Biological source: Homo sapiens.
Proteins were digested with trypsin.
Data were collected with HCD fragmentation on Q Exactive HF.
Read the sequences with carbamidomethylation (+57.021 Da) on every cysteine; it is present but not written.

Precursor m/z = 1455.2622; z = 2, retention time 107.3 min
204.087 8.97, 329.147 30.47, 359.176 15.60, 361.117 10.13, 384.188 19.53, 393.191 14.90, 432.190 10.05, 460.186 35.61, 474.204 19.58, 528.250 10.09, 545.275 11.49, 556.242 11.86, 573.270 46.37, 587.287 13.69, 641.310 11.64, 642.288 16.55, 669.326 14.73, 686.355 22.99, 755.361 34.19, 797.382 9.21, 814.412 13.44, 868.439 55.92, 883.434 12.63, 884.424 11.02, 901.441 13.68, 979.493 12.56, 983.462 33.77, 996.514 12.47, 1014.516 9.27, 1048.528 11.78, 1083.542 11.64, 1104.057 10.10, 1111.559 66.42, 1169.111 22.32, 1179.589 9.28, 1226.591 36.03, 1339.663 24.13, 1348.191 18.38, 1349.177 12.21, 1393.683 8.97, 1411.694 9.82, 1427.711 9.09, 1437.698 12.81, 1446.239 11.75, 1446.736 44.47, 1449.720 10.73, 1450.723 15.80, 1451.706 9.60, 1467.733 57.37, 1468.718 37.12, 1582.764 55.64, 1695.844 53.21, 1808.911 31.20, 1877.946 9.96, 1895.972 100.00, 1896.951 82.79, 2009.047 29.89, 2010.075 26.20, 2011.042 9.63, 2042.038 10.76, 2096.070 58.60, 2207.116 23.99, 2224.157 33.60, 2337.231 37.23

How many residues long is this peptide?
Its length is 25 residues.

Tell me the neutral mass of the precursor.
2908.510 Da, i.e. (m/z − 1.00728) × 2.

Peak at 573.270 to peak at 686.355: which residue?
The interval measures 113.085 and matches leucine or isoleucine (L/I), residue mass 113.084.

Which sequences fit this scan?
VDNMIIQSISLLDQLDKDINTFSMR, probability 90%

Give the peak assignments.
329.147 b3
359.176 internal NMI
361.117 internal DNM
393.191 y3
432.190 a4
460.186 b4
474.204 internal DNMI
545.275 a5
556.242 b5-NH3
573.270 b5
641.310 y5
669.326 b6-NH3
686.355 b6
755.361 y6
797.382 b7-NH3
814.412 b7
868.439 y7
883.434 b8-H2O
884.424 b8-NH3
901.441 b8
983.462 y8
996.514 b9-H2O
1014.516 b9
1048.528 y18++
1083.542 b10-H2O
1104.057 y19-NH3++
1111.559 y9
1169.111 y20++
1226.591 y10
1339.663 y11
1348.191 y23++
1446.239 precursor-H2O++
1446.736 precursor-NH3++
1449.720 y12-H2O
1450.723 y12-NH3
1467.733 y12
1582.764 y13
1695.844 y14
1808.911 y15
1877.946 y16-H2O
1895.972 y16
2009.047 y17
2042.038 b18
2096.070 y18
2207.116 y19-NH3
2224.157 y19
2337.231 y20

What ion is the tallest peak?
Peak at m/z 1895.972, assigned y16: the last 16 residues (SLLDQLDKDINTFSMR), charge 1+.